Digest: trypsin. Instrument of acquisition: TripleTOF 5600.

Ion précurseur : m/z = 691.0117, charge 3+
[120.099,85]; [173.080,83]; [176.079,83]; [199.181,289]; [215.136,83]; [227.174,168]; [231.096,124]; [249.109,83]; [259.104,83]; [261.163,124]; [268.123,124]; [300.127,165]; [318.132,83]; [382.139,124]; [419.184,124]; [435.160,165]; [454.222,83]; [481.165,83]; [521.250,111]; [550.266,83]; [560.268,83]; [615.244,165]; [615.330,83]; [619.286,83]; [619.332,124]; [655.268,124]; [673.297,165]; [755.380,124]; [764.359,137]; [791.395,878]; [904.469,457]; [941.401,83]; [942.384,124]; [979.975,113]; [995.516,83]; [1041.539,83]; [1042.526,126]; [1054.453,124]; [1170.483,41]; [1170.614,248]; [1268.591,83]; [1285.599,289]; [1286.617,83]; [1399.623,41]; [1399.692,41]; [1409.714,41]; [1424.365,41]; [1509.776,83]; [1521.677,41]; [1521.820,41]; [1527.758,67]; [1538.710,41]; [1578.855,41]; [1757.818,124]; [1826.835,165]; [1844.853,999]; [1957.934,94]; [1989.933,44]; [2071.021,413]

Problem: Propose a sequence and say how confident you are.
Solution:
1. ILSTEEIDEHLTAISERD	98%

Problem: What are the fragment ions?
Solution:
199.18,a2
227.17,b2
231.10,internal-TE
318.13,internal-STE
382.14,internal-DEH
419.18,y3
764.36,y13++
791.40,y7
904.47,y8
1041.54,y9
1268.59,y11-NH3
1285.60,y11
1527.76,y13
1757.82,y15
1826.84,y16-H2O
1844.85,y16
1957.93,y17
2071.02,prec

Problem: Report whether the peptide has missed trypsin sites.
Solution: 1 skipped, after R17.

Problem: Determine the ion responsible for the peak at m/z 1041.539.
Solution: m/z 1041.539 is due to y9, that is, the last 9 residues (HLTAISERD), charge 1+.

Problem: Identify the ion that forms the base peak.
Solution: m/z 1844.853 is labelled y16, which refers to the last 16 residues (STEEIDEHLTAISERD), charge 1+.

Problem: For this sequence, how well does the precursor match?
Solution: theoretical_mz=691.0112; error=+0.8 ppm.